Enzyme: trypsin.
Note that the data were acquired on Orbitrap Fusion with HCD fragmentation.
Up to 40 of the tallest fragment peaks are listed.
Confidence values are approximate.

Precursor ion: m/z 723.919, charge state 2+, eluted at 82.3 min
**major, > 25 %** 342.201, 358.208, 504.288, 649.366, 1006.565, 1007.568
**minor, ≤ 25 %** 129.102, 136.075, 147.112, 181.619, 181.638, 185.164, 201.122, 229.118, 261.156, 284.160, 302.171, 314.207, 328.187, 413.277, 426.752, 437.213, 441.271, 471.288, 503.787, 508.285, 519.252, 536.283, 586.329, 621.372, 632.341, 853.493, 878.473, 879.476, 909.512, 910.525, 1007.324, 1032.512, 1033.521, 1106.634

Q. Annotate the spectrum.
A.
y1 +K	147.112
y2 +N	261.156
y3 +P	358.208
y4 +I	471.288
y8^2	426.752
y9 +G	909.512
y10 +P	1006.565
y10^2	503.787
b2 +ID	229.118
b3 +I	342.201
b4 +V	441.271
y1-H2O	129.102
a2	201.122
a3	314.207
a4	413.277
internal-DIV	328.187
internal-PGPGQ	437.213
internal-PGPGQV	536.283

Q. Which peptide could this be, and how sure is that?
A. IDIVPGPGQVIPNK - 99%

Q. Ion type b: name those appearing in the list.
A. b2, b3 and b4.